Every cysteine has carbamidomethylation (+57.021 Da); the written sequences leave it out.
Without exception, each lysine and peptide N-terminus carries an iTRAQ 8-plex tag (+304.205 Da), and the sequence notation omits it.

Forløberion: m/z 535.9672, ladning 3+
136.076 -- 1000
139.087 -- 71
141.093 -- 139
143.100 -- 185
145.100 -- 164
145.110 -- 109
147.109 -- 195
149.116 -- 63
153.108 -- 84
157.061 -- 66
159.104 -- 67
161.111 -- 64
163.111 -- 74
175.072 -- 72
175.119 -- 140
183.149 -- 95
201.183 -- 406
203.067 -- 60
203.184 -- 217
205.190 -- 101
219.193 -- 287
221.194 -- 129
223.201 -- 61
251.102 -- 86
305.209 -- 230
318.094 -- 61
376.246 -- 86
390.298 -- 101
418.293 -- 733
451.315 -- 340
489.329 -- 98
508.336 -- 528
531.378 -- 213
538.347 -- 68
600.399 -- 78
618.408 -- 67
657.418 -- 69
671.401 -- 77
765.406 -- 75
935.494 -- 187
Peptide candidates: {"ILSSDDYGK": 0.99}
Modified residues: only the fixed ones
Calculated monoisotopic mass: 1604.8871 Da
Precursor mass error: -4.6 ppm
Intensity explained: 55%
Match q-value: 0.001
Source protein: Spectrin beta chain, non-erythrocytic 1 (SPTBN1, Q01082)
Protein positions: 660-668
Precursor neutral mass: 1604.880 Da
Stretches of unproven order: S4-D6
Annotated peaks:
m/z 136.076: Imm-Y
m/z 157.061: int SS-H2O
m/z 175.072: int SS
m/z 203.067: int SD
m/z 305.209: whole tag
m/z 318.094: int SDD
m/z 390.298: a1
m/z 418.293: b1
m/z 451.315: y1
m/z 508.336: y2
m/z 531.378: b2
m/z 600.399: b3-H2O
m/z 618.408: b3
m/z 671.401: y3
m/z 935.494: b6

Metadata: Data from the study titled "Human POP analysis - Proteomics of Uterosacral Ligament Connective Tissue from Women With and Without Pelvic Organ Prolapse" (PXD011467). The sample is from Homo sapiens. Experimental condition: material: uterosacral ligament connective tissue. The proteins underwent trypsin digestion. Spectra were acquired on Q Exactive.